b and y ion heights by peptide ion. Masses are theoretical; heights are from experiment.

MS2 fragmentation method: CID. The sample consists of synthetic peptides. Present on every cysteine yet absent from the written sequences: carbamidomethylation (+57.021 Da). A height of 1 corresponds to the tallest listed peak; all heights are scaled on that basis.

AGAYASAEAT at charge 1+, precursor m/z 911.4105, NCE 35
[434.203 0.040] <b5>
[478.214 0.020] <y5>
[521.235 0.050] <b6>
[549.251 0.030] <y6>
[592.273 0.110] <b7>
[712.315 0.050] <y7>
[721.315 0.440] <b8>
[783.352 0.020] <y8>
[792.352 1.000] <b9>

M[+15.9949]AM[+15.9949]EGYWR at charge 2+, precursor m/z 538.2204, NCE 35
[175.119 0.160] <y1>
[219.080 0.220] <b2>
[355.666 0.040] <y5++>
[361.198 0.540] <y2>
[366.115 0.260] <b3>
[429.184 0.240] <y6++>
[464.703 0.220] <y7++>
[495.158 0.360] <b4>
[524.262 0.340] <y3>
[552.179 0.040] <b5>
[581.283 0.660] <y4>
[710.326 1.000] <y5>
[715.243 0.320] <b6>
[857.361 0.780] <y6>
[901.322 0.160] <b7>
[928.398 0.160] <y7>

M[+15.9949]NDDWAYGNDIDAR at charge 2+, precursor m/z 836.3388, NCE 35
[246.156 0.070] <y2>
[262.086 0.030] <b2>
[361.183 0.100] <y3>
[377.113 0.050] <b3>
[474.267 0.090] <y4>
[492.139 0.130] <b4>
[589.294 0.130] <y5>
[590.773 0.050] <y10++>
[648.286 0.030] <y11++>
[678.219 0.180] <b5>
[703.337 0.130] <y6>
[749.256 0.290] <b6>
[760.358 1.000] <y7>
[762.821 0.020] <y13++>
[912.319 0.320] <b7>
[923.422 0.910] <y8>
[969.341 0.030] <b8>
[994.459 0.560] <y9>
[1083.384 0.040] <b9>
[1180.538 0.220] <y10>
[1198.411 0.080] <b10>
[1295.565 0.110] <y11>
[1311.495 0.080] <b11>
[1410.592 0.070] <y12>
[1426.522 0.120] <b12>
[1497.559 0.050] <b13>

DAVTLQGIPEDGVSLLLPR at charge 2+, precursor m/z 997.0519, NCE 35
[385.256 0.090] <y3>
[387.187 0.010] <b4>
[498.340 0.040] <y4>
[500.271 0.020] <b5>
[611.424 0.030] <y5>
[628.330 0.030] <b6>
[683.390 0.020] <y13++>
[685.352 0.050] <b7>
[698.456 0.070] <y6>
[747.420 0.010] <y14++>
[798.436 0.280] <b8>
[854.546 0.060] <y8>
[969.573 0.030] <y9>
[1195.668 1.000] <y11>
[1196.579 1.000] <b12>
[1295.648 0.030] <b13>
[1308.752 0.030] <y12>
[1365.774 0.120] <y13>
[1493.832 0.030] <y14>
[1495.764 0.030] <b15>
[1608.848 0.050] <b16>
[1721.932 0.070] <b17>

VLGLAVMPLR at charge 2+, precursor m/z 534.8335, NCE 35
[175.119 0.010] <y1>
[213.160 0.160] <b2>
[270.181 0.180] <b3>
[383.265 0.290] <b4>
[385.256 0.420] <y3>
[400.247 0.010] <y7++>
[428.757 0.040] <y8++>
[454.302 0.460] <b5>
[485.299 0.060] <y9++>
[516.296 0.760] <y4>
[553.371 0.420] <b6>
[615.365 0.870] <y5>
[684.411 0.270] <b7>
[686.402 1.000] <y6>
[799.486 0.070] <y7>
[856.507 0.710] <y8>
[894.548 0.030] <b9>
[969.591 0.010] <y9>

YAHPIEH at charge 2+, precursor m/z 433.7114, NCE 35
[156.077 0.190] <y1>
[235.108 0.070] <b2>
[248.132 0.010] <y4++>
[285.119 0.040] <y2>
[316.661 1.000] <y5++>
[352.180 0.090] <y6++>
[356.177 0.020] <b6++>
[372.167 0.400] <b3>
[398.203 0.050] <y3>
[469.219 0.020] <b4>
[495.256 0.620] <y4>
[582.303 0.030] <b5>
[632.315 0.130] <y5>
[703.352 0.010] <y6>
[711.346 0.190] <b6>

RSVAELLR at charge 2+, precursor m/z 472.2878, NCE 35
[175.119 0.714] <y1>
[244.140 0.061] <b2>
[272.148 0.020] <b5++>
[288.203 0.061] <y2>
[328.690 0.041] <b6++>
[343.209 0.041] <b3>
[350.721 0.143] <y6++>
[385.232 0.184] <b7++>
[401.287 0.918] <y3>
[414.246 0.163] <b4>
[530.330 0.082] <y4>
[543.289 1.000] <b5>
[601.367 0.163] <y5>
[656.373 0.673] <b6>
[700.435 0.510] <y6>
[769.457 1.000] <b7>
[787.467 0.571] <y7>

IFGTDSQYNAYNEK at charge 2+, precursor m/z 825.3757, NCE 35
[261.160 0.131] <b2>
[276.155 0.024] <y2>
[318.181 0.048] <b3>
[390.198 0.583] <y3>
[419.229 0.107] <b4>
[451.206 0.048] <y7++>
[515.235 0.036] <y8++>
[534.256 0.345] <b5>
[553.262 0.690] <y4>
[558.751 0.048] <y9++>
[616.265 0.036] <y10++>
[621.288 0.060] <b6>
[624.299 0.619] <y5>
[666.789 0.024] <y11++>
[695.299 0.917] <y12++>
[738.342 0.774] <y6>
[749.346 0.298] <b7>
[768.834 0.821] <y13++>
[901.405 1.000] <y7>
[912.410 0.262] <b8>
[1026.453 0.202] <b9>
[1029.464 0.262] <y8>
[1097.490 0.333] <b10>
[1116.496 0.726] <y9>
[1231.523 0.369] <y10>
[1260.553 0.357] <b11>
[1332.570 0.083] <y11>
[1374.596 0.071] <b12>
[1389.592 0.702] <y12>
[1503.639 0.179] <b13>

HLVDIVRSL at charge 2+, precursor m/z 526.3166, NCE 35
[251.150 0.530] <b2>
[350.219 0.070] <b3>
[351.711 0.010] <y6++>
[375.235 0.040] <y3>
[417.253 0.110] <b7++>
[460.769 0.080] <b8++>
[465.246 0.110] <b4>
[474.303 0.080] <y4>
[578.330 0.050] <b5>
[587.388 0.220] <y5>
[677.398 0.030] <b6>
[702.414 0.340] <y6>
[801.483 1.000] <y7>
[914.567 0.210] <y8>

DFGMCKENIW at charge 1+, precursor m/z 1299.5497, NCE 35
[611.195 0.174] <b5>
[689.362 0.087] <y5>
[739.290 0.087] <b6>
[849.392 0.087] <y6>
[868.333 0.348] <b7>
[980.433 0.174] <y7>
[982.376 0.304] <b8>
[1037.454 0.087] <y8>
[1095.460 1.000] <b9>
[1184.523 0.087] <y9>

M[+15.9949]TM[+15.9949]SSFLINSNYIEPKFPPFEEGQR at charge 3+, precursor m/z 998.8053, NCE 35
[309.646 0.010] <y5++>
[360.199 0.040] <y3>
[383.180 0.040] <y6++>
[396.126 0.060] <b3>
[431.706 0.030] <y7++>
[480.233 0.290] <y8++>
[483.158 0.040] <b4>
[489.242 0.050] <y4>
[553.767 0.050] <y9++>
[570.190 0.040] <b5>
[617.814 0.060] <y10++>
[618.284 0.050] <y5>
[666.341 0.580] <y11++>
[717.258 0.040] <b6>
[730.862 0.160] <y12++>
[765.353 0.050] <y6>
[787.404 0.130] <y13++>
[830.342 0.100] <b7>
[862.405 0.110] <y7>
[868.936 0.200] <y14++>
[925.957 0.330] <y15++>
[943.426 0.180] <b8>
[944.945 0.160] <b16++>
[959.458 0.490] <y8>
[969.473 0.340] <y16++>
[1018.479 0.100] <b17++>
[1026.495 1.000] <y17++>
[1057.469 0.050] <b9>
[1067.005 0.040] <b18++>
[1083.037 0.910] <y18++>
[1106.526 0.130] <y9>
[1115.532 0.020] <b19++>
[1139.579 0.840] <y19++>
[1144.501 0.040] <b10>
[1189.066 0.030] <b20++>
[1213.113 0.740] <y20++>
[1234.621 0.040] <y10>
[1253.587 0.040] <b21++>
[1256.629 0.470] <y21++>
[1258.544 0.040] <b11>
[1300.145 0.710] <y22++>
[1318.108 0.050] <b22++>
[1331.674 0.140] <y11>
[1346.619 0.040] <b23++>
[1373.663 0.370] <y23++>
[1410.648 0.040] <b24++>
[1421.608 0.030] <b12>
[1424.187 0.040] <y24++>
[1460.717 0.030] <y12>
[1534.692 0.040] <b13>
[1663.734 0.070] <b14>
[1850.907 0.020] <y15>

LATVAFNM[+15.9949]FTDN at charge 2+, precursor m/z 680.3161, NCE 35
[248.088 0.100] <y2>
[286.176 0.050] <b3>
[349.135 0.060] <y3>
[385.245 0.110] <b4>
[456.282 0.080] <b5>
[496.204 0.130] <y4>
[603.350 0.520] <b6>
[643.239 0.120] <y5>
[717.393 0.060] <b7>
[757.282 1.000] <y6>
[864.428 0.120] <b8>
[904.351 0.220] <y7>
[975.388 0.350] <y8>
[1011.497 0.120] <b9>
[1074.456 0.060] <y9>
[1112.544 0.180] <b10>
[1227.571 0.150] <b11>

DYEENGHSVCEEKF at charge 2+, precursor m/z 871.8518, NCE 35
[279.098 0.060] <b2>
[294.181 0.100] <y2>
[408.140 0.070] <b3>
[423.224 0.110] <y3>
[449.702 0.010] <y7++>
[516.207 0.020] <b9++>
[518.232 0.030] <y8++>
[537.183 0.070] <b4>
[546.743 0.080] <y9++>
[552.266 0.080] <y4>
[596.222 0.020] <b10++>
[603.764 0.090] <y10++>
[651.226 0.060] <b5>
[660.743 0.040] <b11++>
[668.285 0.190] <y11++>
[708.247 0.080] <b6>
[712.297 0.520] <y5>
[725.265 0.100] <b12++>
[732.807 0.330] <y12++>
[789.312 0.220] <b13++>
[811.365 0.220] <y6>
[814.338 1.000] <y13++>
[845.306 0.460] <b7>
[898.398 0.490] <y7>
[932.338 0.180] <b8>
[1031.406 0.400] <b9>
[1035.456 0.180] <y8>
[1092.478 0.330] <y9>
[1191.437 0.250] <b10>
[1206.521 0.320] <y10>
[1320.480 0.440] <b11>
[1335.563 0.150] <y11>
[1449.522 0.790] <b12>
[1464.606 0.030] <y12>

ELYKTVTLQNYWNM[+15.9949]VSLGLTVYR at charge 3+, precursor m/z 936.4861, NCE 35
[338.182 0.110] <y2>
[406.197 0.020] <b3>
[411.248 0.020] <y7++>
[437.251 0.140] <y3>
[454.764 0.020] <y8++>
[504.298 0.020] <y9++>
[534.292 0.020] <b4>
[538.298 0.490] <y4>
[538.803 0.130] <b9++>
[577.816 0.030] <y10++>
[595.824 0.040] <b10++>
[634.837 0.060] <y11++>
[635.340 0.080] <b5>
[651.382 0.200] <y5>
[677.356 0.160] <b11++>
[708.404 0.970] <y6>
[727.877 0.160] <y12++>
[734.408 0.140] <b6>
[770.396 0.130] <b12++>
[809.408 0.250] <y13++>
[821.488 0.270] <y7>
[827.417 0.080] <b13++>
[835.456 0.170] <b7>
[866.430 0.260] <y14++>
[900.935 0.160] <b14++>
[908.520 1.000] <y8>
[948.540 0.150] <b8>
[950.469 0.050] <b15++>
[987.001 0.070] <y16++>
[993.985 0.100] <b16++>
[1007.588 0.340] <y9>
[1037.525 0.240] <y17++>
[1050.527 0.170] <b17++>
[1076.599 0.160] <b9>
[1079.038 0.140] <b18++>
[1087.059 0.250] <y18++>
[1135.580 0.220] <b19++>
[1137.583 0.040] <y19++>
[1154.624 0.180] <y10>
[1186.104 0.170] <b20++>
[1190.642 0.140] <b10>
[1201.630 0.030] <y20++>
[1235.638 0.050] <b21++>
[1268.667 0.300] <y11>
[1283.162 0.060] <y21++>
[1317.170 0.060] <b22++>
[1339.704 0.030] <y22++>
[1353.705 0.120] <b11>
[1454.746 0.100] <y12>
[1539.784 0.050] <b12>
[1617.809 0.030] <y13>
[1653.827 0.020] <b13>
[1731.852 0.020] <y14>